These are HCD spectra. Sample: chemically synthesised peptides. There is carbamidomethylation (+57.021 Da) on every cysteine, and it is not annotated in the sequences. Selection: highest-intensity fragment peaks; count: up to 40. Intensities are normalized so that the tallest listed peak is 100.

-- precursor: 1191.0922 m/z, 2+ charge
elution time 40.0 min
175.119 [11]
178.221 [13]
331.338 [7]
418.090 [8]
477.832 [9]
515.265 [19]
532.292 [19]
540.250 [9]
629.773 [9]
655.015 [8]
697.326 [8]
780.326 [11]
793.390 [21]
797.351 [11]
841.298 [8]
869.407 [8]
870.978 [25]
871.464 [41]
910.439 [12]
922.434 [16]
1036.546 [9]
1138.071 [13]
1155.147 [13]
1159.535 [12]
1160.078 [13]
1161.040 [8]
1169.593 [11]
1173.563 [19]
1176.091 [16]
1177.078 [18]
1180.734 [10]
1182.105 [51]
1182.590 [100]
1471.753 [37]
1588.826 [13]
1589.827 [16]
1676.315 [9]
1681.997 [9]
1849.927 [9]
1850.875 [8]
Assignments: 175.119 y1 +R | 532.292 y4 +PPY | 793.390 y7 +SSS | 922.434 y8 +E | 1471.753 y13 | 870.978 y15 2+ +RI | 797.351 b6 | 910.439 b7 +I | 1588.826 b13 | 1849.927 b16 +SSS | 515.265 y4-NH3 | 780.326 b6-NH3 | 1182.105 p-H2O 2+ | 1182.590 p-NH3 2+ | 1589.827 b13 13C
Leading candidate: YFSNERIPPIIEESSSPPYR (high)
Mods: none; Mass error: -0.0 ppm; Measured neutral mass: 2380.170 Da; Stretches of unproven order: Y1-E5, P8-E12, P17-Y19